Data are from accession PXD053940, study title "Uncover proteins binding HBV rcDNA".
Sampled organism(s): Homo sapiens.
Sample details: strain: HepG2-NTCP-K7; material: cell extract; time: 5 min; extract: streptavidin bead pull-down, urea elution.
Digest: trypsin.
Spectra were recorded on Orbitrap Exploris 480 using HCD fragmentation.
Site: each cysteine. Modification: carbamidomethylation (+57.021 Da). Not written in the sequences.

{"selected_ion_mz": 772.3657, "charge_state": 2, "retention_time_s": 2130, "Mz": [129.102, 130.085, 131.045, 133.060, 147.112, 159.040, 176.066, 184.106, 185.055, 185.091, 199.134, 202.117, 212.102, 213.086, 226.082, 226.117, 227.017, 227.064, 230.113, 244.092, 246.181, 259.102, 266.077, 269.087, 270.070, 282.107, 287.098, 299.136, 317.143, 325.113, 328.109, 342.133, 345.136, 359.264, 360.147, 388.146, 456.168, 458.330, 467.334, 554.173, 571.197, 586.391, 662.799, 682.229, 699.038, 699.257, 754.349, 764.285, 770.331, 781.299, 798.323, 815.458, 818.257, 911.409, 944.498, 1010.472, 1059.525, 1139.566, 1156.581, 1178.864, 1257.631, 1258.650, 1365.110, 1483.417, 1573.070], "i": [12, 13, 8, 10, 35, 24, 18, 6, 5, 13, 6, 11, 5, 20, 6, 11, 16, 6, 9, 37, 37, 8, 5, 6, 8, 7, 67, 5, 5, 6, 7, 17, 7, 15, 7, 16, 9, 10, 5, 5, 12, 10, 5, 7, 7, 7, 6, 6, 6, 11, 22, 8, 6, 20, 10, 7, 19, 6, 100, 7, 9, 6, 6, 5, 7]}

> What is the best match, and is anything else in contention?
[+43.0058]-DQTPDENDQVIVK [85%]

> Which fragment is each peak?
| m/z | ion |
|---|---|
| 147.112 | y1 |
| 246.181 | y2 |
| 359.264 | y3 |
| 458.330 | y4 |
| 586.391 | y5 |
| 815.458 | y7 |
| 944.498 | y8 |
| 1059.525 | y9 |
| 1156.581 | y10 |
| 1257.631 | y11 |
| 159.040 | b1 |
| 287.098 | b2 |
| 388.146 | b3 |
| 129.102 | y1-18 |
| 130.085 | y1-17 |
| 1139.566 | y10-17 |
| 269.087 | b2-18 |
| 270.070 | b2-17 |
| 131.045 | a1 |
| 259.102 | a2 |
| 360.147 | a3 |
| 185.091 | int(PD-28) |
| 202.117 | int(QT-28) |
| 212.102 | int(QT-18) |
| 213.086 | int(PD) |
| 226.082 | int(EN-18) |
| 230.113 | int(QT) |
| 244.092 | int(EN) |
| 456.168 | int(PDEN) |
| 571.197 | int(PDEND) |
| 699.257 | int(PDENDQ) |